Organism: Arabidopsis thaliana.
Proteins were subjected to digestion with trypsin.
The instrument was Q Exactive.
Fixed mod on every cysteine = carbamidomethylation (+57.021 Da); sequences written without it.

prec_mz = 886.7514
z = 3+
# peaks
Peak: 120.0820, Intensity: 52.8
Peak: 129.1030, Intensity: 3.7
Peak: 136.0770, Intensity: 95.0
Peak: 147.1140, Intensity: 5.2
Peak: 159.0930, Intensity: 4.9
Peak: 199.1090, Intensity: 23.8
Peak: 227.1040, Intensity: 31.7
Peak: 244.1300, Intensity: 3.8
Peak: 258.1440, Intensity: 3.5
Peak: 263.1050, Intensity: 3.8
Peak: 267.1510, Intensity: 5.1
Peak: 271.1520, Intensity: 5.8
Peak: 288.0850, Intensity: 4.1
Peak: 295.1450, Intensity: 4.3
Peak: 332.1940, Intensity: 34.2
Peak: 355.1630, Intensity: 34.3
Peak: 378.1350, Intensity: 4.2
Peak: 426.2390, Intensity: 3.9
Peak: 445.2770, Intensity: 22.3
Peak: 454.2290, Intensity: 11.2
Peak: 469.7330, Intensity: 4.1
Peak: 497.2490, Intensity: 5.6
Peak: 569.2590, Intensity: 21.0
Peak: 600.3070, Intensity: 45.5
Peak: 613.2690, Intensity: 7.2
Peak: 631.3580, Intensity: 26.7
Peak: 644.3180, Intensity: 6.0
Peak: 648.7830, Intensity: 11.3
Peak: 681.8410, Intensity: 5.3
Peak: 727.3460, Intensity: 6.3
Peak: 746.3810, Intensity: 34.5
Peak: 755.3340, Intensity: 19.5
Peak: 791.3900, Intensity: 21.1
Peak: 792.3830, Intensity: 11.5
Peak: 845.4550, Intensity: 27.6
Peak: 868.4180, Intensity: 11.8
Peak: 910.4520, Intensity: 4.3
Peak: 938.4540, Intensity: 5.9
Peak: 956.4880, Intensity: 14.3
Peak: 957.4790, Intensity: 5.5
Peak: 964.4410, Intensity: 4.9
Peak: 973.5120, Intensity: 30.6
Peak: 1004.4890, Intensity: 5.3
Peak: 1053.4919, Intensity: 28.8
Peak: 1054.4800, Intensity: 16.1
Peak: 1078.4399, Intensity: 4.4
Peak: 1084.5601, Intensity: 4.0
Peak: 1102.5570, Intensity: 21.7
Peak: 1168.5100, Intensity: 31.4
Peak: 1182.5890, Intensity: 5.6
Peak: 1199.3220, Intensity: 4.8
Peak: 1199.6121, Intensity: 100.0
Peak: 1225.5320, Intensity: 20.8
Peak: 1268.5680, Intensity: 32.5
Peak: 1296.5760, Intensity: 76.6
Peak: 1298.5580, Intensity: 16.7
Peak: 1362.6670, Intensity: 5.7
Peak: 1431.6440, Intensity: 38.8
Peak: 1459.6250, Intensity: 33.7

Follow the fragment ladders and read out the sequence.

The precursor sits at m/z 886.7514 with charge 3+, so the neutral mass is 2657.232 Da.

y fragments, read from the C-terminus, starting with one water and one proton (19.018):
y1 147.1140: +128.0962 = K
y3 332.1940: +185.0800 = perhaps A + N, or G + Q (order unknown)
y4 445.2770: +113.0830 = L/I
y5 631.3580: +186.0810 = W
y6 746.3810: +115.0230 = D
y7 845.4550: +99.0740 = V
y8 973.5120: +128.0570 = Q
y9 1102.5570: +129.0450 = E
y10 1199.6121: +97.0551 = P
y11 1362.6670: +163.0549 = Y
Delta (MH+ - last y): 1295.57 = residues not identified by this step

With a proton (1.007) as the starting point, the b ladder from the N-terminus reads:
b ion 271.1520: +270.1447 = perhaps N + R (order unknown)
b ion 497.2490: +226.0970 = perhaps E + P (order unknown)
b ion 644.3180: +147.0690 = F
b ion 791.3900: +147.0720 = F
b ion 938.4540: +147.0640 = F
b ion 1053.4919: +115.0379 = D
b ion 1168.5100: +115.0181 = D
b ion 1225.5320: +57.0220 = G
b ion 1296.5760: +71.0440 = A
b ion 1459.6250: +163.0490 = Y

From these steps alone: <gap 270.1447><gap 226.0970>FFFDDGAYPEQVDWL<gap 185.0800>K. Read L as L or I.

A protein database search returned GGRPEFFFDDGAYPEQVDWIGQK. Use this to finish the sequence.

- GGR: calculated 270.144, observed 270.1447
- PE: calculated 226.095, observed 226.0970
- GQ: calculated 185.080, observed 185.0800
Its calculated mass is 2657.219 Da, and the precursor gives 2657.232.

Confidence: almost certain, 99%
Ion assignments: 1199.6121 -> y10, 136.0770 -> b3++, 1296.5760 -> b12, 120.0820 -> imm. F, 600.3070 -> y10++, 1431.6440 -> a13, 746.3810 -> y6, 355.1630 -> internal-PEQ, 332.1940 -> y3, 1459.6250 -> b13, 1268.5680 -> a12, 227.1040 -> internal-PE, 1168.5100 -> b10, 973.5120 -> y8, 1053.4919 -> b9, 845.4550 -> y7, 631.3580 -> y5, 199.1090 -> internal-PE-CO, 445.2770 -> y4, 1102.5570 -> y9, 791.3900 -> b7, 569.2590 -> internal-PEQVD, 1225.5320 -> b11, 755.3340 -> internal-PEQVDW, 956.4880 -> y8-NH3, 648.7830 -> b12++, 454.2290 -> internal-PEQV, 613.2690 -> b11++, 644.3180 -> b6, 938.4540 -> b8, 271.1520 -> b3, 1362.6670 -> y11, 497.2490 -> b5, 1182.5890 -> y10-NH3, 681.8410 -> y11++, 147.1140 -> y1, 267.1510 -> internal-FF-CO, 159.0930 -> imm. W, 295.1450 -> internal-FF, 288.0850 -> internal-DDG, 469.7330 -> b8++, 263.1050 -> internal-FD, 129.1030 -> y1-H2O, 258.1440 -> y2-NH3